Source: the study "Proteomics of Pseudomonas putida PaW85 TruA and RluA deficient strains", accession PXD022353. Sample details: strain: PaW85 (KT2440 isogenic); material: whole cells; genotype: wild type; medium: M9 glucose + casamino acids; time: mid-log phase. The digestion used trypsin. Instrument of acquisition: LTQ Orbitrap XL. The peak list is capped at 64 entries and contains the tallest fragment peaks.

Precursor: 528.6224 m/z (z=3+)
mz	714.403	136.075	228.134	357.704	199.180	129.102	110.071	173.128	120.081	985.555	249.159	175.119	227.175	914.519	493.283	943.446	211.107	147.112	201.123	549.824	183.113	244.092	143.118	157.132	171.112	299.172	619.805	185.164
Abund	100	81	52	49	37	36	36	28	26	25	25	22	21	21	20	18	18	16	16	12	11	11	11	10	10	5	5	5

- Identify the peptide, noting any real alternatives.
  LNEELASLPQWKR, 0.99

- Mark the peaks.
  175.119 (y1), 714.403 (y5), 357.704 (y5++), 914.519 (y7), 985.555 (y8), 493.283 (y8++), 549.824 (y9++), 228.134 (b2), 211.107 (b2-NH3), 173.128 (int(SL-CO)), 183.113 (int(SL-H2O)), 201.123 (int(SL)), 244.092 (int(NE))

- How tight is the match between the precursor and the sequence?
  Theoretical m/z = 528.6229, thus error = -0.9 ppm.

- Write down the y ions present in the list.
  y1, y5, y7, y8 and y9.